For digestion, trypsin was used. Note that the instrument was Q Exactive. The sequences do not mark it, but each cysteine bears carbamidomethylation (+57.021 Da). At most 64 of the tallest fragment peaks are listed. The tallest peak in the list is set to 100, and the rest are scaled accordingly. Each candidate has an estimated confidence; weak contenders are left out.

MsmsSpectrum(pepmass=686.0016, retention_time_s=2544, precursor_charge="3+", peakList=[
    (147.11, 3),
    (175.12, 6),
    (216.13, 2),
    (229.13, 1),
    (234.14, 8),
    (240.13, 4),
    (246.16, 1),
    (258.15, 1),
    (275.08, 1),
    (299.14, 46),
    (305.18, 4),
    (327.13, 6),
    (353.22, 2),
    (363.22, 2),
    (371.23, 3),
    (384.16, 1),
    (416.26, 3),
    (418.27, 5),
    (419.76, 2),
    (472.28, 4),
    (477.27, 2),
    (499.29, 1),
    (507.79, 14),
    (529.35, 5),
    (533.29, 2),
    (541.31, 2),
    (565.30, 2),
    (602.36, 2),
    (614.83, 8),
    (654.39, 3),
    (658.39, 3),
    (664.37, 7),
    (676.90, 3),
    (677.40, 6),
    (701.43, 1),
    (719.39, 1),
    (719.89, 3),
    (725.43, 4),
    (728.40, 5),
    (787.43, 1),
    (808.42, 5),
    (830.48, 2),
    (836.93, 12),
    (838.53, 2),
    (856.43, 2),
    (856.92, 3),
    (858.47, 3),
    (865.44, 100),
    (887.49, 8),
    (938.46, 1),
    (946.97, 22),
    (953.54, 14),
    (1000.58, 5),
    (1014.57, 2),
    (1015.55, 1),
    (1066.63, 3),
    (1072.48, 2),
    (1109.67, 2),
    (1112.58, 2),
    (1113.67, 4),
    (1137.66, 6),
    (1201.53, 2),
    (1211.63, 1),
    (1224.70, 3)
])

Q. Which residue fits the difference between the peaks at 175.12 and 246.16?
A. Gap: 71.04 | Match: alanine (A) | Residue mass: 71.04

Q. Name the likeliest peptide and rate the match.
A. YYGGCQVVDRAEEIGIAR
Probability: 0.99
Competing matches: none

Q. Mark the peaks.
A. 175.12 y1, 229.13 y2-NH3, 246.16 y2, 275.08 internal GGC, 299.14 a2, 327.13 b2, 384.16 b3, 416.26 y4, 507.79 y9^2, 529.35 y5, 565.30 y10^2, 614.83 y11^2, 658.39 y6, 664.37 y12^2, 719.39 y13-H2O^2, 719.89 y13-NH3^2, 728.40 y13^2, 787.43 y7, 808.42 y14^2, 836.93 y15^2, 856.43 y16-H2O^2, 856.92 y16-NH3^2, 858.47 y8, 865.44 y16^2, 938.46 y17-NH3^2, 946.97 y17^2, 1014.57 y9, 1112.58 y10-NH3, 1211.63 y11-NH3
Probable co-eluting peptide: REVGVIAIDLASK, charge 2, m/z 685.91; its peaks: 147.11 y1, 234.14 y2, 305.18 y3, 418.27 y4, 533.29 y5, 541.31 b5, 654.39 b6, 725.43 b7, 953.54 b9, 1066.63 b10, 1137.66 b11, 1224.70 b12